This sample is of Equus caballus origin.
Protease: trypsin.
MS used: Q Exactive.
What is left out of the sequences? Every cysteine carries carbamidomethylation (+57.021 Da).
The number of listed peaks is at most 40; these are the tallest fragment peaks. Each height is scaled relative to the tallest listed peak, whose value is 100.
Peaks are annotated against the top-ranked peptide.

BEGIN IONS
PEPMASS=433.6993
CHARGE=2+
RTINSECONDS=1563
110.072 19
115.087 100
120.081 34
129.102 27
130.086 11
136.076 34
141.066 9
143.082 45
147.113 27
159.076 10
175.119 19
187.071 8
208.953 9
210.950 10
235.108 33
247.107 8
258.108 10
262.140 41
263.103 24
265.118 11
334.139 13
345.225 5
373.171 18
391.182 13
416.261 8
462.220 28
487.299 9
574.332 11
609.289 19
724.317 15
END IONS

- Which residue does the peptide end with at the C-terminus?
  K, lysine.

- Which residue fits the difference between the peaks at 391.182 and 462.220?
  The spacing of 71.038 matches alanine (A), whose residue mass is 71.037.

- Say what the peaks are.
  y1 = 147.113, y2 = 262.140, y3 = 391.182, y4 = 462.220, y5 = 609.289, y6 = 724.317, b2 = 143.082, b3 = 258.108, y1-H2O = 129.102, y1-NH3 = 130.086, y3-H2O = 373.171, a2 = 115.087, int. AD-CO = 159.076, int. AD = 187.071, int. DF-CO = 235.108, int. DF = 263.103, int. ADF = 334.139, F immonium = 120.081

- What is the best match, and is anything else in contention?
  AADFAEDK, almost certain, 99%

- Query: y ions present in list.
  y1, y2, y3, y4, y5 and y6.